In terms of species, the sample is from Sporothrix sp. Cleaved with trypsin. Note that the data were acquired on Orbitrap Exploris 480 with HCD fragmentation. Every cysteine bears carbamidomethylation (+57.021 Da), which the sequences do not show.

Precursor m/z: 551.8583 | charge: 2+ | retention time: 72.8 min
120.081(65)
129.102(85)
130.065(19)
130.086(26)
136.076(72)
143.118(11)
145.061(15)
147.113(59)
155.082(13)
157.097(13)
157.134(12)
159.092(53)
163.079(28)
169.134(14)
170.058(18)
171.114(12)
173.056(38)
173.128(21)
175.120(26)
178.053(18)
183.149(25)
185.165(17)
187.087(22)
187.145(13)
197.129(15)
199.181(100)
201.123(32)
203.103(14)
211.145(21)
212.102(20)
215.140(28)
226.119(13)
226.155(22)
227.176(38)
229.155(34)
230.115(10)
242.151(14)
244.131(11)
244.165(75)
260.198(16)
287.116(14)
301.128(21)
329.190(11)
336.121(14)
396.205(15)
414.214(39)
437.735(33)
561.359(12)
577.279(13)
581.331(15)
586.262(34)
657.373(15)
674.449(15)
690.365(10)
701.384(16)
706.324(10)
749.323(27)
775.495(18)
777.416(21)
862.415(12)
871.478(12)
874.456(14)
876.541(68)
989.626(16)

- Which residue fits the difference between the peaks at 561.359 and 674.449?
  Difference 113.090, in line with leucine or isoleucine (L/I) (residue mass 113.084).

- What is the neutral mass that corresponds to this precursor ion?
  (m/z − 1.00728) × 2 = 1101.702 Da.

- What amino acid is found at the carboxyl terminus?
  K, lysine.

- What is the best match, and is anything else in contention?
    ILTTLTTVLK [0.99]

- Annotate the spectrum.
  129.102 (y(1)-H2O), 130.086 (y(1)-NH3), 147.113 (y(1)), 199.181 (a(2)), 227.176 (b(2)), 260.198 (y(2)), 561.359 (y(5)), 674.449 (y(6)), 775.495 (y(7)), 876.541 (y(8)), 989.626 (y(9))

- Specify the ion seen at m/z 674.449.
  m/z 674.449 is assigned as y(6), that is, the last 6 residues (LTTVLK), charge 1+.

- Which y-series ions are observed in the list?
  y1, y2, y5, y6, y7, y8 and y9.

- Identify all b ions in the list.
  b2.

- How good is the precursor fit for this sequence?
  The error is +1.0 ppm relative to the theoretical m/z of 551.8577.